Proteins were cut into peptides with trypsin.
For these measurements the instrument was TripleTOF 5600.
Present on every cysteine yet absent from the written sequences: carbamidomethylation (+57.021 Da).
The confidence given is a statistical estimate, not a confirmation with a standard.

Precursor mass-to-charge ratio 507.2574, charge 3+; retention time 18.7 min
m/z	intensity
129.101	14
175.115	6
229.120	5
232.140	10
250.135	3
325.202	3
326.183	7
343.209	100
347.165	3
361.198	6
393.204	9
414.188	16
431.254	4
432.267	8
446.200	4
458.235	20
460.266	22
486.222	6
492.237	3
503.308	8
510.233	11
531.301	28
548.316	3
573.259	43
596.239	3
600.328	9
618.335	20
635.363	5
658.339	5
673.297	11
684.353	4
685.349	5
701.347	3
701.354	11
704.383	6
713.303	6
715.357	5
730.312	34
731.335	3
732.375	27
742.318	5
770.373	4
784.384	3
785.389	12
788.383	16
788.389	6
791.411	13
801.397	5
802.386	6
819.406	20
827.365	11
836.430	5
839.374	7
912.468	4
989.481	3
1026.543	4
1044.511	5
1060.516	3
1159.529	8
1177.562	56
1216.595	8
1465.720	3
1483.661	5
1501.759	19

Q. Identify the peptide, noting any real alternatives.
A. RGFVASNSKDDPAR
Estimated probability: 99%

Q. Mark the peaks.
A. 343.21 (y3), 458.24 (y4), 573.26 (y5), 701.35 (y6), 788.39 (y7), 989.48 (y9), 1060.52 (y10), 361.20 (b3), 460.27 (b4), 531.30 (b5), 618.34 (b6), 732.38 (b7), 819.41 (b8), 1177.56 (b11), 326.18 (y3-NH3), 770.37 (y7-H2O), 486.22 (y9-H2O 2+), 600.33 (b6-H2O), 715.36 (b7-NH3), 801.40 (b8-H2O), 802.39 (b8-NH3), 1044.51 (b10-H2O), 1159.53 (b11-H2O), 503.31 (a5), 704.38 (a7), 791.41 (a8)

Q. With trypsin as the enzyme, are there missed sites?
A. 2 left uncut: after R1 and K9.